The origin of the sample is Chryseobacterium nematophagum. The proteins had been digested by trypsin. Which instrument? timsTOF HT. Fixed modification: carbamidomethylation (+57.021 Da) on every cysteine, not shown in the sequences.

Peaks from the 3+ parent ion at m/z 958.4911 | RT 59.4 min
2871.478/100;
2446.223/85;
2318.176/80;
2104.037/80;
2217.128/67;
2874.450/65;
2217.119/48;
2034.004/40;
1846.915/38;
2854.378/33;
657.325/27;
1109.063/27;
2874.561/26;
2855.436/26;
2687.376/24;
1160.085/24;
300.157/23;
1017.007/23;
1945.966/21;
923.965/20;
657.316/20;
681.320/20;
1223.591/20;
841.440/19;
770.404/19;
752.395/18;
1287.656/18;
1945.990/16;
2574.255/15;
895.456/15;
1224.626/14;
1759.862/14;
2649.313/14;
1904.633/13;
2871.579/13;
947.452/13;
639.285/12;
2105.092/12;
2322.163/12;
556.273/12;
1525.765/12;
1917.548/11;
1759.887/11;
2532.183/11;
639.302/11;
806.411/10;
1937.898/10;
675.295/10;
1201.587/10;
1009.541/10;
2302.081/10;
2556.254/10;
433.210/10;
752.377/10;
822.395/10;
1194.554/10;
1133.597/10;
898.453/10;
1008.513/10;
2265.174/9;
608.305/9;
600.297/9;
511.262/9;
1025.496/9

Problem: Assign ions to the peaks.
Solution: 898.45 = y8; 1201.59 = y11 +AMT; 1525.77 = y14 +NPI; 1759.86 = y16 +FS; 1846.92 = y17 +S; 923.97 = y17²⁺; 1945.97 = y18 +V; 1017.01 = y19²⁺ +S; 2104.04 = y20 +A; 2217.12 = y21 +L; 1109.06 = y21²⁺; 2318.18 = y22 +T; 2446.22 = y23 +Q; 2574.26 = y24 +Q; 1287.66 = y24²⁺; 2687.38 = y25 +L; 300.16 = b3 +DAL; 556.27 = b5 +QQ; 657.33 = b6 +T; 770.40 = b7 +L; 841.44 = b8 +A; 2556.25 = y24-H2O; 639.30 = b6-H2O; 752.40 = b7-H2O; 1009.54 = b10-H2O

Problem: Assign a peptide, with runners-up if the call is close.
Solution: DALQQTLASVSFSNPIAMTHLAETAEK
Probability correct: 99%

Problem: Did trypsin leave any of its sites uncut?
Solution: The peptide contains none.

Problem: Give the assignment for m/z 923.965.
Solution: The ion y17²⁺ accounts for m/z 923.965: the last 17 residues (SFSNPIAMTHLAETAEK), charge 2+.

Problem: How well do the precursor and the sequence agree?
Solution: A theoretical m/z of 958.4832 puts the error at +8.3 ppm.

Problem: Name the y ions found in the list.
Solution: y8, y11, y14, y16, y17, y18, y19, y20, y21, y22, y23, y24 and y25.